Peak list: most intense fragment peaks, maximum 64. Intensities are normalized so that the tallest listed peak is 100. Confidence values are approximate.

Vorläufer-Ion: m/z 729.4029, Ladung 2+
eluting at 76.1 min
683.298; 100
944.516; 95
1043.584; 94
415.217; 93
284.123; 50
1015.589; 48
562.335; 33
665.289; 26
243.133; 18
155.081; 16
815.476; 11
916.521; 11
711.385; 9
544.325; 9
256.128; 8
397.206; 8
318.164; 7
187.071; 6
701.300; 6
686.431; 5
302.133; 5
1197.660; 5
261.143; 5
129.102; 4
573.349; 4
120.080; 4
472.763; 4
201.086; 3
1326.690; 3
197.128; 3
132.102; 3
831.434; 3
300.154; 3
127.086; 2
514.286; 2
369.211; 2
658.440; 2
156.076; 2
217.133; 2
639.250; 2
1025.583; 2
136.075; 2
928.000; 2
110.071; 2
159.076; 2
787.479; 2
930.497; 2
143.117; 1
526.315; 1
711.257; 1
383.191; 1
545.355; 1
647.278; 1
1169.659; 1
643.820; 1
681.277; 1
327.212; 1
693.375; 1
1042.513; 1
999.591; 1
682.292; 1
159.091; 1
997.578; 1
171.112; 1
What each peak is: 944.52 = b8+, 1043.58 = b9+, 415.22 = y4+, 284.12 = int. PGE, 1015.59 = a9+, 243.13 = y2-H2O+, 155.08 = int. PG, 815.48 = b7+, 916.52 = a8+, 397.21 = y4-H2O+, 318.16 = y3+, 187.07 = int. GE, 686.43 = b6+, 1197.66 = b11+, 261.14 = y2+, 573.35 = b5+, 120.08 = F immonium, 472.76 = b8++, 1326.69 = b12+, 197.13 = int. VP, 132.10 = y1+, 300.15 = y3-H2O+, 127.09 = int. PG-CO, 514.29 = y5+, 658.44 = a6+, 1025.58 = b9-H2O+, 159.08 = int. GE-CO, 787.48 = a7+, 143.12 = a2+, 383.19 = int. EVPG, 545.36 = a5+, 1169.66 = a11+, 327.21 = b3+, 171.11 = b2+
ID: IGRFVIEEVPGEL - 99%
Precursor error: -0.9 ppm
Explained intensity: 68%
Neutral mass: 1456.791 Da

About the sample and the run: The sample material stems from Homo sapiens. HLA class I (W6/32) and class II (Tü39, L243) peptide complexes immunoaffinity purified from tissue; peptides analysed by reversed-phase nanoLC-MS/MS on LTQ Orbitrap, five technical replicates per sample; Proteome Discoverer search, unspecific cleavage, 5% FDR. The sample: material: tumor tissue; clinical group: clear cell renal cell carcinoma; extract: HLA class II peptides (Tü39 and L243 immunoprecipitation). No enzymatic digestion preceded the measurement of these peptides. Precursors were fragmented using HCD; instrument: LTQ Orbitrap.